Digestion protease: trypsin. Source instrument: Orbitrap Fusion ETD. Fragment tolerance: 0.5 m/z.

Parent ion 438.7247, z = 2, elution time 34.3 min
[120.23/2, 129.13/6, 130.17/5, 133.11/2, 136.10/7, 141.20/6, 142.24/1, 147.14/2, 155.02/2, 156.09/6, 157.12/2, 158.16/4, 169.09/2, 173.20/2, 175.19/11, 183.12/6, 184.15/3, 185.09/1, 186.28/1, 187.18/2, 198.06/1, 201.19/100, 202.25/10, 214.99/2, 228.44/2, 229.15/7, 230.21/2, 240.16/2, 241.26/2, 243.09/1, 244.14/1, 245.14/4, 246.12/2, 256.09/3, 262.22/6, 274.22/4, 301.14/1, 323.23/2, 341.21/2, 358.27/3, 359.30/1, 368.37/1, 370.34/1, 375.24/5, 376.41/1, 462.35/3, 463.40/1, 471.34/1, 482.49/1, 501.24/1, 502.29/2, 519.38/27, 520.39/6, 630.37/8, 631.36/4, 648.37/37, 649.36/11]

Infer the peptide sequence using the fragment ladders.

The neutral mass is 875.435 Da for the 2+ precursor at m/z 438.7247.

y-ion series, C-terminus onward, starting at 19.018 (water plus a proton):
y1 175.19: +156.17 = R
y2 262.22: +87.03 = S
y3 375.24: +113.02 = L/I
y4 462.35: +87.11 = S
y5 519.38: +57.03 = G
y6 648.37: +128.99 = E
From the final y ion to the whole peptide (MH+): 228.07 = a gap consistent with D + L/I, or E + V, or M + P, or N + N

The steps fix <228.07>EGSLSR, where a mass stands for residues that they leave open. Any L could be I.

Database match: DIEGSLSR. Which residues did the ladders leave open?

The gap of 228.07 is DI, calculated 228.111.
Whole peptide: calculated 875.435 Da, measured 875.435.

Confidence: 99%
Explained peaks:
  158.16 y1-NH3
  175.19 y1
  201.19 a2
  229.15 b2
  245.14 y2-NH3
  262.22 y2
  375.24 y3
  376.41 y3 isotope
  462.35 y4
  463.40 y4 isotope
  519.38 y5
  520.39 y5 isotope
  630.37 y6-H2O
  648.37 y6
  649.36 y6 isotope